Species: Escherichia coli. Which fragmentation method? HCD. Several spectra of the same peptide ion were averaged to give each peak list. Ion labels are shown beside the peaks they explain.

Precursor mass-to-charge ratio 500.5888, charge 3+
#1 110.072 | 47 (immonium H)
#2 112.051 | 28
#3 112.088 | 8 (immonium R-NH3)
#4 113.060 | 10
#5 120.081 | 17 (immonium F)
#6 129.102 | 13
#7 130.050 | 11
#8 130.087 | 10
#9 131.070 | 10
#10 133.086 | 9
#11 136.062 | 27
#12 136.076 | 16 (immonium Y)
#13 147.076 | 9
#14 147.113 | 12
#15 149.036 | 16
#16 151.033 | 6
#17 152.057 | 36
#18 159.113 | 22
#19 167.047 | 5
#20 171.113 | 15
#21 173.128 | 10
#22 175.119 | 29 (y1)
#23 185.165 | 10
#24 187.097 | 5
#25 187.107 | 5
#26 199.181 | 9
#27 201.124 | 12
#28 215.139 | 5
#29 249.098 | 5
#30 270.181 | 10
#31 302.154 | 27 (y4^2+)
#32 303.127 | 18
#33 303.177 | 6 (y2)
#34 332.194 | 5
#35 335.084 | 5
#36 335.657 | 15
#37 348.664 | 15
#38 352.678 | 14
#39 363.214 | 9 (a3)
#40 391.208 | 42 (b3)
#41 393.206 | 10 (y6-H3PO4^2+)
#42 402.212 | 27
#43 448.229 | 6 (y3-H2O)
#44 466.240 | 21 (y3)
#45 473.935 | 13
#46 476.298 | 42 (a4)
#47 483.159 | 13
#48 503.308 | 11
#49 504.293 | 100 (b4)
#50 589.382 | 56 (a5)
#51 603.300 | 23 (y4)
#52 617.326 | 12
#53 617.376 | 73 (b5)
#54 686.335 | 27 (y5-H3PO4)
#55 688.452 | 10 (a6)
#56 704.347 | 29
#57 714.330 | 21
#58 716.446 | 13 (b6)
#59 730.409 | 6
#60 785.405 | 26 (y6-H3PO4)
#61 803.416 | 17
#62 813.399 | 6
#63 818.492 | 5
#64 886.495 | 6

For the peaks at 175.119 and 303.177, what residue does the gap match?
The gap equals 128.058 and corresponds to glutamine (Q), which has a residue mass of 128.059.

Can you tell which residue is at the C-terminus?
Arginine, written R.

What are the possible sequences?
RSFIIVT[Phospho]HYQR [99%]

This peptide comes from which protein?
Probable ATP-dependent transporter SufC (sufC, P77499), residues 196 to 206.

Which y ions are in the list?
y1, y2, y3 and y4.

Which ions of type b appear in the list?
b3, b4, b5 and b6.